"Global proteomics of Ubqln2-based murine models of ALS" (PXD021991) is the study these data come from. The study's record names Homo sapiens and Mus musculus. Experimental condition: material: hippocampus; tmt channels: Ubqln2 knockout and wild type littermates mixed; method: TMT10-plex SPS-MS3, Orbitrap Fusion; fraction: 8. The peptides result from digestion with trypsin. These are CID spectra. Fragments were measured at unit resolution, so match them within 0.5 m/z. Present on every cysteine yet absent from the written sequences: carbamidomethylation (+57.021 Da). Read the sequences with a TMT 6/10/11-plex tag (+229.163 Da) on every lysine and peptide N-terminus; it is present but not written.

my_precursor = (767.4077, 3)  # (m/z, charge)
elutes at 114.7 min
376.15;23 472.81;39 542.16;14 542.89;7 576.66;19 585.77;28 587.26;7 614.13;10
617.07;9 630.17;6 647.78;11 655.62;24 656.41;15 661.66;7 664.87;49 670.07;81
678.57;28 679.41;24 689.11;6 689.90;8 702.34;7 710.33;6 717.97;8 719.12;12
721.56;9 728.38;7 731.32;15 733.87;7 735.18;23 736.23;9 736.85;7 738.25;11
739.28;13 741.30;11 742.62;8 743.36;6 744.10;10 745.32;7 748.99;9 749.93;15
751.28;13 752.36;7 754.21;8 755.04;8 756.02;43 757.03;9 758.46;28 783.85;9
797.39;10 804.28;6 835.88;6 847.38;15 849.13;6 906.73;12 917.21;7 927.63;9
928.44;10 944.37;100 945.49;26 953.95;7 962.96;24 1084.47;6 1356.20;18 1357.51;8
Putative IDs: {"GHLATM(+15.99)LNSWPEDNIK": 0.45, "GHIATM(+15.99)LNSWPEDNIK": 0.45}
Peak assignments (first sequence):
y1: 376.15
y6 2+: 472.81
b8 2+: 542.16
b9-H2O 2+: 576.66
b9 2+: 585.77
b10 2+: 678.57
y5: 847.38
b14 2+: 906.73
y6: 944.37
y6 iso1: 945.49
b15-H2O 2+: 953.95
b15 2+: 962.96